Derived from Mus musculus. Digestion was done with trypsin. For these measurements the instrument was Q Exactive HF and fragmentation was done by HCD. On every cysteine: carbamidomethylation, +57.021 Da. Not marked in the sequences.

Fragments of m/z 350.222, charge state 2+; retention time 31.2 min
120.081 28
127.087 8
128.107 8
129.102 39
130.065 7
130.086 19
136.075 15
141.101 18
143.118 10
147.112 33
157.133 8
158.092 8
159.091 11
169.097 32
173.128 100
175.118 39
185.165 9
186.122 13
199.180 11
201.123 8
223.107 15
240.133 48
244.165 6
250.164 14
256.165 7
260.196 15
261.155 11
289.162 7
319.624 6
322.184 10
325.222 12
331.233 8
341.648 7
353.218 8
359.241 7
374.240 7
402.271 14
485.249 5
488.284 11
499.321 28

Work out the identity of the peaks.
y1 147.112; y2 260.196; y3 331.233; y4 402.271; y5 499.321; y5^2 250.164; b2 201.123; y1-18 129.102; y1-17 130.086; a2 173.128; internal-PAA 240.133; internal-AAL 256.165; internal-LPAA 353.218

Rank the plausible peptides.
* SLPAALK	95%

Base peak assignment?
m/z 173.128 represents a2, namely the first 2 residues (SL), charge 1+, minus CO.

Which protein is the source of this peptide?
Fibronectin type-III domain-containing protein 3A (Fndc3a, Q8BX90), residues 1045 to 1051.

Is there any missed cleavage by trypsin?
Missed cleavages: none.